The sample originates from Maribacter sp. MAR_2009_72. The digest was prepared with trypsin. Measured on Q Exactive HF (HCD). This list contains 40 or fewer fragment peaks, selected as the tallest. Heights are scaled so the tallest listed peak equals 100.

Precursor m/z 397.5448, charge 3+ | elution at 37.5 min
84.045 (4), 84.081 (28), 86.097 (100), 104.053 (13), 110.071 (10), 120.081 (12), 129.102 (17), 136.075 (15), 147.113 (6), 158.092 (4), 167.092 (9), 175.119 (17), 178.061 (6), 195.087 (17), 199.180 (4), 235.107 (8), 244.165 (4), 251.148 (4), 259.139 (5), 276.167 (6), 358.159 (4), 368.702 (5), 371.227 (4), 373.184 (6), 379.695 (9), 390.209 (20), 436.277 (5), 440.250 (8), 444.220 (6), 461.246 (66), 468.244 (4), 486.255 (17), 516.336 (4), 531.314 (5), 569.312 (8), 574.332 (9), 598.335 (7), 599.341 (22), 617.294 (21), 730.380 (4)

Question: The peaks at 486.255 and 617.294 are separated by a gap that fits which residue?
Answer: For a gap of 131.039, the match is methionine (M), with residue mass 131.040.

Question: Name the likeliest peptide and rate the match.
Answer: KLEDMIANTR
Estimated confidence: confident

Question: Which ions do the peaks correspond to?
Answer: {"84.045": "imm(E-H2O)", "84.081": "imm(K-NH3)", "86.097": "imm(L/I)", "104.053": "imm(M)", "158.092": "y1-NH3", "175.119": "y1", "259.139": "y2-NH3", "276.167": "y2", "358.159": "internal-LED", "371.227": "b3", "373.184": "y3-NH3", "390.209": "y3", "444.220": "y4-NH3", "461.246": "y4", "468.244": "b4-H2O", "486.255": "b4", "574.332": "y5", "617.294": "b5", "730.380": "b6"}

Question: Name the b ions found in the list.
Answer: b3, b4, b5 and b6.

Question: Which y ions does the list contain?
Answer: y1, y2, y3, y4 and y5.

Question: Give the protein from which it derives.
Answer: Cysteine--tRNA ligase (cysS, A0ABY0UNI0, Maribacter dokdonensis), residues 178 to 187 (other genes whose proteins hold it: 1).

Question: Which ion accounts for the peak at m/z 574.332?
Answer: The identity of the m/z 574.332 peak is y5: the last 5 residues (IANTR), charge 1+.